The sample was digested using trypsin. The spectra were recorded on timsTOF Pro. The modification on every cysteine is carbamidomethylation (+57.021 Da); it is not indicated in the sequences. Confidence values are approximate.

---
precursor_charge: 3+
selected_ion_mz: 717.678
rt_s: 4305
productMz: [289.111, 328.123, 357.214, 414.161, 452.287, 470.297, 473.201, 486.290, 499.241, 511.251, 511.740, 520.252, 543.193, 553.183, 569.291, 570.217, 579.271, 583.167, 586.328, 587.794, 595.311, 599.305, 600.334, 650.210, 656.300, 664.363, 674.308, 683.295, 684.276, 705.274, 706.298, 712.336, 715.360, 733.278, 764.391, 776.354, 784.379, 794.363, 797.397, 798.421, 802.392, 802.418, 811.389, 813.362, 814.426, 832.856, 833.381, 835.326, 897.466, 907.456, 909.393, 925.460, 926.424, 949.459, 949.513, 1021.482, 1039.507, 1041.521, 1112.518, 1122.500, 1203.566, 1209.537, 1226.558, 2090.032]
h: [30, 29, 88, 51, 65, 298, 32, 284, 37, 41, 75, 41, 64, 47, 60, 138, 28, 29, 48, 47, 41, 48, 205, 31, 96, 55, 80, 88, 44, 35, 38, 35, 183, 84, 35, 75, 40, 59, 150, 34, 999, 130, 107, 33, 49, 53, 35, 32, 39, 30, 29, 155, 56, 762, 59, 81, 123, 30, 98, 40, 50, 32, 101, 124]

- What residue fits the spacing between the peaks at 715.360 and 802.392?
  A gap of 87.032 fits serine (S), residue mass 87.032.

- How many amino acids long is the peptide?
  It contains 18 residues.

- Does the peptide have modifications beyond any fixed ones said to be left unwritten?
  No modifications to list.

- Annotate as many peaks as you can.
  486.290 is y4, 600.334 is y5 +N, 715.360 is y6 +D, 802.392 is y7 +S, 949.459 is y8 +F, 1112.518 is y9 +Y, 1226.558 is y10 +N, 357.214 is b3 +DIK, 470.297 is b4 +I, 797.397 is b7 +PDD, 925.460 is b8 +Q, 1039.507 is b9 +N, 520.252 is b9(2+), 776.354 is b13(2+), 833.381 is b14(2+) +N, 784.379 is y7-H2O, 1209.537 is y10-NH3, 832.856 is y14-NH3(2+), 452.287 is b4-H2O, 664.363 is b6-H2O, 907.456 is b8-H2O, 1021.482 is b9-H2O, 511.251 is b9-H2O(2+), 511.740 is b9-NH3(2+), 897.466 is a8, 414.161 is internal SDNP, 570.217 is internal PDDQN, 733.278 is internal PDDQNY

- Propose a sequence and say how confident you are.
    DIKIPDDQNYFSDNPLEK - near certain, 99%

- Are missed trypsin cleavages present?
  No cut occurred after K3, so the count is 1.

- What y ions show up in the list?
  y4, y5, y6, y7, y8, y9 and y10.

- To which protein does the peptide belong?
  Complement component c3a, duplicate 5 (A0A8C2CA72, Cyprinus carpio), residues 98 to 115 (not unique: other genes encoding it, 21).